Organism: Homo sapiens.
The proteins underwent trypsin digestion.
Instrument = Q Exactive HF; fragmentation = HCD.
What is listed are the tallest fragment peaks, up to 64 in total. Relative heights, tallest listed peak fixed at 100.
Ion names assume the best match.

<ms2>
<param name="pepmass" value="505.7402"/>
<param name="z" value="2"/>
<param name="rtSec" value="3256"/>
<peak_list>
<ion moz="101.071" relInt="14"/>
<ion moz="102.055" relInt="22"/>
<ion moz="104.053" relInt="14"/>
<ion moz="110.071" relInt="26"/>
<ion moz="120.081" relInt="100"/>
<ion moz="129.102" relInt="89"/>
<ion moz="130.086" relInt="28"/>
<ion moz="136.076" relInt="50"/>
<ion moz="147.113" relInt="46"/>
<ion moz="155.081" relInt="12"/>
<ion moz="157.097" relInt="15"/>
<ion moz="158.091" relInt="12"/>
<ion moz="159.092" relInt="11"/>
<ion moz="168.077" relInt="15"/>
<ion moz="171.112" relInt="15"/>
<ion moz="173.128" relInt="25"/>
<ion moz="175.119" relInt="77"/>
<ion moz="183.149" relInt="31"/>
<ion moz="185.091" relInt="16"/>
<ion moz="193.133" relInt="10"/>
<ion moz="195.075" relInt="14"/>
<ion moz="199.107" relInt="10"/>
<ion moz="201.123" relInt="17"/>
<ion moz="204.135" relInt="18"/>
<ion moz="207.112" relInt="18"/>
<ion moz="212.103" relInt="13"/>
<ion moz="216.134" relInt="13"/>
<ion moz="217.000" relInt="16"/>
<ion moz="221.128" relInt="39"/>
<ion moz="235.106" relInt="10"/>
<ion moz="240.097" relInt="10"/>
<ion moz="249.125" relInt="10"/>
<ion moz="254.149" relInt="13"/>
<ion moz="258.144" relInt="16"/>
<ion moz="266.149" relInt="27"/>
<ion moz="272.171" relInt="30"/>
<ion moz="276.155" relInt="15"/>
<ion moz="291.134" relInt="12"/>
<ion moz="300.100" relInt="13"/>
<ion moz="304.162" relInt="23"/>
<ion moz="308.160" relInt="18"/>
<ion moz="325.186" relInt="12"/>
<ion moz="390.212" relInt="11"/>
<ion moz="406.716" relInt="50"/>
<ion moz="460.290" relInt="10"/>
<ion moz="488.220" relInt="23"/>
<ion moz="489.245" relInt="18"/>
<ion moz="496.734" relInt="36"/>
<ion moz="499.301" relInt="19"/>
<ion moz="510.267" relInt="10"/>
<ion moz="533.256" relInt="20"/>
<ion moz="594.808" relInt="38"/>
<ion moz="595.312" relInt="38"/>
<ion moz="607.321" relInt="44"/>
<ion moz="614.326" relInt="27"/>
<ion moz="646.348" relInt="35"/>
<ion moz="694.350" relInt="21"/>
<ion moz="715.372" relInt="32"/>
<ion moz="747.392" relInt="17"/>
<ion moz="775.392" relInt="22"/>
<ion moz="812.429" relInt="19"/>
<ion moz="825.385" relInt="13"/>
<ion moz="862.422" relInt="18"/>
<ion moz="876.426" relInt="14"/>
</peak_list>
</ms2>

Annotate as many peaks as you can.
175.119: y1
510.267: y4
607.321: y5
304.162: y5 2+
694.350: y6
825.385: y7
168.077: b2-H2O
300.100: b3-NH3
101.071: a1
158.091: a2
496.734: precursor-H2O 2+
104.053: immonium M
120.081: immonium F

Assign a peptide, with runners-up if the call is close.
1) QGMSPTFSR [very strong]
Looks chimeric with: FSEGEATLR/2 at m/z 505.25, with b2 235.106, y4 460.290, y6 646.348, y7 775.392, y8 862.422